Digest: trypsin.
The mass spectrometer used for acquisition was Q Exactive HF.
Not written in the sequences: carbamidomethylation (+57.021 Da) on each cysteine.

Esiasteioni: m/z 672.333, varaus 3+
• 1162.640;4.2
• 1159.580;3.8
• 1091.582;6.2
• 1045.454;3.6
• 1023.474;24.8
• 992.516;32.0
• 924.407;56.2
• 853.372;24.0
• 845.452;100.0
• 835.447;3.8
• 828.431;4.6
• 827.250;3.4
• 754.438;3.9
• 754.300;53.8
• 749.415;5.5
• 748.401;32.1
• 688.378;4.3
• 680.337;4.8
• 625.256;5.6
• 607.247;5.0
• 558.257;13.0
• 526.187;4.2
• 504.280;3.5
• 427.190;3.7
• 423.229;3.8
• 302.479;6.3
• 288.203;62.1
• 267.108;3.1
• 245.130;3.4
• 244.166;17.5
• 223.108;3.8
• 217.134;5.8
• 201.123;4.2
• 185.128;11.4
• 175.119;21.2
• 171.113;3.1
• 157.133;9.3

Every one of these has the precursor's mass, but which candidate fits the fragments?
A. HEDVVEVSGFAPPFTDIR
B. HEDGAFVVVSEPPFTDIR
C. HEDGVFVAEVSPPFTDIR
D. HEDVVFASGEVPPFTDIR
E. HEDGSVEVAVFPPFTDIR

HEDGSVEVAVFPPFTDIR, candidate E.

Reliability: confident, 99%
Explained peaks: int VA = 171.113, y1 = 175.119, int FP-CO = 217.134, int FP = 245.130, b2 = 267.108, y2 = 288.203, y7 2+ = 423.229, b8 2+ = 427.190, y4 = 504.280, b5 = 526.187, int PPFTD = 558.257, b6-H2O = 607.247, b6 = 625.256, y6 = 748.401, b7 = 754.300, y7-NH3 = 828.431, y7 = 845.452, b8 = 853.372, b9 = 924.407, y8 = 992.516, b10 = 1023.474, y9 = 1091.582, y10 = 1162.640